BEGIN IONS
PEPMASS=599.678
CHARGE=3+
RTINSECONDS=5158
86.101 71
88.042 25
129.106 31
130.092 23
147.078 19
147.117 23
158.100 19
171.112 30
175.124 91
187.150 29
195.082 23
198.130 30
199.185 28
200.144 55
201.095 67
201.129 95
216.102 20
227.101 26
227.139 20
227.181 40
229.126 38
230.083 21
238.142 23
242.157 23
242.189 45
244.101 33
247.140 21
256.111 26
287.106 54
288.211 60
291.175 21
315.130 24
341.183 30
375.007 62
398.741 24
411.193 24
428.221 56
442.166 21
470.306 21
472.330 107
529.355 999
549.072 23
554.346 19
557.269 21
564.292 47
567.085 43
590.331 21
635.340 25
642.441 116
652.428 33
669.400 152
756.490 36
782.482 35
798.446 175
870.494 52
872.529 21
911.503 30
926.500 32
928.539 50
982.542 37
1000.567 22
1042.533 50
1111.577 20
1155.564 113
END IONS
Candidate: KLLDQAEAGDNIGALLR
Probability correct: 99%
Modified residues: none | Calculated monoisotopic mass: 1795.9792 Da | Bonds covered: 12 of 16 | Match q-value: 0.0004
Assignments: 88.042 is imm(D), 158.100 is y(1)-NH3, 171.112 is internal-IG, 175.124 is y(1), 199.185 is internal-LL-CO, 201.095 is internal-AE, 201.129 is internal-LD-CO, 216.102 is internal-DQ-CO, 227.139 is b(4)-NH3^2, 227.181 is internal-LL, 229.126 is internal-LD, 230.083 is internal-DN, 242.157 is internal-IGA, 242.189 is b(2), 244.101 is internal-DQ, 287.106 is internal-GDN, 288.211 is y(2), 291.175 is b(5)-NH3^2, 315.130 is internal-DQA, 428.221 is internal-LDQA, 470.306 is b(4), 472.330 is y(4), 529.355 is y(5), 642.441 is y(6), 669.400 is b(6), 756.490 is y(7), 798.446 is b(7), 911.503 is y(9)-NH3, 926.500 is b(9), 928.539 is y(9), 982.542 is y(10)-NH3, 1111.577 is y(11)-NH3, 1155.564 is b(11)

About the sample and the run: Conditions of this sample: organism: Leptospira biflexa; strain: serovar Patoc strain Patoc 1 (Paris); fraction: gel section 9. Digestion of the proteins employed trypsin. The measurements were made on Q Exactive.